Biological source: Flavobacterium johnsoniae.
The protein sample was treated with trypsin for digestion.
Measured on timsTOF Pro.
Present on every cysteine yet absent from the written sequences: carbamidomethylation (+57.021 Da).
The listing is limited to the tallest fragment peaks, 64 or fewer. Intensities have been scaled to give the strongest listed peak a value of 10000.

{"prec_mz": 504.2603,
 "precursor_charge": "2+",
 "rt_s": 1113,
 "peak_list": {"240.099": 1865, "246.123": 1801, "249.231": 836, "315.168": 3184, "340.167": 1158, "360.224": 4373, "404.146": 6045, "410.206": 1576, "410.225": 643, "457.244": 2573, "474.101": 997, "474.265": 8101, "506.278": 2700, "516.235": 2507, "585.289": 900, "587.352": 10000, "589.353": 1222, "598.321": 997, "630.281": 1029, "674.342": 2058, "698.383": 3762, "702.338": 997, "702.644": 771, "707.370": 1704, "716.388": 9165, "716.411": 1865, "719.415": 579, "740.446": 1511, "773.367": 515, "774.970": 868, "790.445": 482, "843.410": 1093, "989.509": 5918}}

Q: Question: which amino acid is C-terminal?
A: The residue is lysine (K).

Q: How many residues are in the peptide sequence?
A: It has 9 residues.

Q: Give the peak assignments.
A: 360.224 y4, 404.146 b3-NH3, 457.244 y5-NH3, 474.265 y5, 587.352 y6, 630.281 b5-H2O, 698.383 y7-H2O, 716.388 y7, 843.410 b8-H2O

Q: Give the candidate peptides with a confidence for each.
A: QYEINAAAK
Conf.: 99%

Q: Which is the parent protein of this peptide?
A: histidine kinase (Fjoh_3820, A5FD80), residues 478 to 486.

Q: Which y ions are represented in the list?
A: y4, y5, y6 and y7.